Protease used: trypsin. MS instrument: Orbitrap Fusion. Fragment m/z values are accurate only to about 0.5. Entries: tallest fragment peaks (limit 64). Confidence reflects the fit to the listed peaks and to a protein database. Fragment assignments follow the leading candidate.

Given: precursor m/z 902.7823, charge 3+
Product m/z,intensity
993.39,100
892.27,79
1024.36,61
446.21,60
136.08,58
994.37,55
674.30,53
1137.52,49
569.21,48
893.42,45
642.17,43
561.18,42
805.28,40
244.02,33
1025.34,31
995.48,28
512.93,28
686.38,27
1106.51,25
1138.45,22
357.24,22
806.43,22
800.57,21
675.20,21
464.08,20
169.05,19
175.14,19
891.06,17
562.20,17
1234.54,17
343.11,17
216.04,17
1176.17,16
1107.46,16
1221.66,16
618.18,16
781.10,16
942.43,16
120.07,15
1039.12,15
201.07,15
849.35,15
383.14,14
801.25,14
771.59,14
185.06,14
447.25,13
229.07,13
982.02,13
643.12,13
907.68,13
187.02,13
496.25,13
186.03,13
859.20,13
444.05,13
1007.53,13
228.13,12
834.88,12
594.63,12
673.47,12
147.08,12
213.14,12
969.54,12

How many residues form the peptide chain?
The peptide has 24 residues.

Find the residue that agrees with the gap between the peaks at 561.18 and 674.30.
The residue matching the gap of 113.12 is leucine or isoleucine (L/I), residue mass 113.08.

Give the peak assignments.
  175.14 y1 +R
  446.21 y4 +SAL
  561.18 y5 +D
  674.30 y6 +L
  805.28 y7 +M
  892.27 y8 +S
  993.39 y9 +T
  1106.51 y10 +L
  1221.66 y11 +D
  244.02 b2 +NE
  642.17 b5 +LER
  1024.36 b9
  512.93 b9^2+
  1137.52 b10 +I
  569.21 b10^2+
  686.38 b12^2+ +YA
  801.25 b14^2+ +ND
  942.43 b17-18^2+
  216.04 a2
  136.08 imm. Y
  447.25 y4 isotope
  562.20 y5 isotope
  643.12 b5 isotope
  675.20 y6 isotope
  806.43 y7 isotope
  893.42 y8 isotope
  994.37 y9 isotope
  1025.34 b9 isotope
  1107.46 y10 isotope
  1138.45 b10 isotope

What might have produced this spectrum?
NELERPGLDIYANDLTSMLDSALR (prob. 0.99)

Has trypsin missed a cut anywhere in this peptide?
Missed sites: 0.

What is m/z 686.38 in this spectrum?
m/z 686.38 is labelled b12^2+, which refers to the first 12 residues (NELERPGLDIYA), charge 2+.